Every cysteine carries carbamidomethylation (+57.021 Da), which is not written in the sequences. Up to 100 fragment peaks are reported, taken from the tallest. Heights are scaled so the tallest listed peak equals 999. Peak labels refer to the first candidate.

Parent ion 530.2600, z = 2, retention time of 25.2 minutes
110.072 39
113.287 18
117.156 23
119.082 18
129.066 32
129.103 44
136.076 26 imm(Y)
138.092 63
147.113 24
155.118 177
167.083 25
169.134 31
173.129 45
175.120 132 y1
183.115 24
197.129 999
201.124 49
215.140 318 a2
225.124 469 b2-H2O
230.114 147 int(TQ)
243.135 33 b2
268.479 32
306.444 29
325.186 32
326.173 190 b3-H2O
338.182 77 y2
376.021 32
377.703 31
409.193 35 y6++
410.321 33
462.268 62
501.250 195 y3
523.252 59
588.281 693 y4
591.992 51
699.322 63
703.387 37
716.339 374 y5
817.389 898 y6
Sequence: (ac)-SITQSYYR
Reliability: secure, 99%
PTMs: acetylation on the N-terminus; Error: +2.0 ppm; Cleavages seen: 6 of 7; Protein: Ras-related protein Rab-30 (RAB30, Q15771); Position in protein: 73-80; Organism: Homo sapiens; Precursor neutral mass: 1058.505 Da; Stretches of unproven order: S1-I2

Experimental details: This one is from Homo sapiens. Protease used: trypsin. Fragmented by HCD.